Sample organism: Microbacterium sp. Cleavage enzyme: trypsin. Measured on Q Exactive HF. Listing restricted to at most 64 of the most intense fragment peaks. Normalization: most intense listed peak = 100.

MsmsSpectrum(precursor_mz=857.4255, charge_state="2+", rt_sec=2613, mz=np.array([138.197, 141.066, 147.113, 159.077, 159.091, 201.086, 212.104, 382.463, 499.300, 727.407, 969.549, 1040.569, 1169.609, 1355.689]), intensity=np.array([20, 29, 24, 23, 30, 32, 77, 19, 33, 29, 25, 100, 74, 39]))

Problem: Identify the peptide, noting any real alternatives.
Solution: GTAEWEAELLDSHKK, 0.99

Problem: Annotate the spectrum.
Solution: 147.113 y(1) | 499.300 y(4) | 727.407 y(6) | 969.549 y(8) | 1040.569 y(9) | 1169.609 y(10) | 1355.689 y(11) | 159.077 b(2) | 141.066 b(2)-H2O | 212.104 b(3)-H2O | 201.086 internal AE | 159.091 imm. W